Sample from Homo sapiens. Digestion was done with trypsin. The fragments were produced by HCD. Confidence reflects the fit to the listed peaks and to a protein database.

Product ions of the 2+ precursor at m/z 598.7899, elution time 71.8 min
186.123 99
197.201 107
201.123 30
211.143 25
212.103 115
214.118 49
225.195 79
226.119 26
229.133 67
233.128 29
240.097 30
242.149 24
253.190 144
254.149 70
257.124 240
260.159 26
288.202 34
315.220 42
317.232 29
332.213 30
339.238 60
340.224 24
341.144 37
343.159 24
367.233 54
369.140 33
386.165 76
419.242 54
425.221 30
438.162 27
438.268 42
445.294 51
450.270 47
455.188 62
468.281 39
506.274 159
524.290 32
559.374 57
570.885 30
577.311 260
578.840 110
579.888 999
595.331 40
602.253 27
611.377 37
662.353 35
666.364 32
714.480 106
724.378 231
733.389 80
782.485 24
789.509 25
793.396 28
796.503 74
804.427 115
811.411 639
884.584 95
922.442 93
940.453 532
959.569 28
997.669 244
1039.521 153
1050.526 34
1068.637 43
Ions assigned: 288.202 y2 +LR, 419.242 y3 +M, 506.274 y4 +S, 577.311 y5 +A, 724.378 y6 +F, 811.411 y7 +S, 940.453 y8 +E, 1039.521 y9 +V, 257.124 b2 +(+43.01)-NV, 386.165 b3 +E, 793.396 y7-H2O, 922.442 y8-H2O, 240.097 b2-NH3, 369.140 b3-NH3, 455.188 b4-H2O, 602.253 b5-H2O
Possible sequences:
  (+43.01)-NVESFASMLR, 99%
Monoisotopic mass: 1195.5656 Da | Share of listed intensity explained: 42% | Cleavages seen: 8 of 9 | From protein: Small ribosomal subunit protein bS1m (MRPS28, Q9Y2Q9) | Residues: 76-85 | Protein's organism: Homo sapiens | Observed mass: 1195.565 Da | Order taken from the database: L9-R10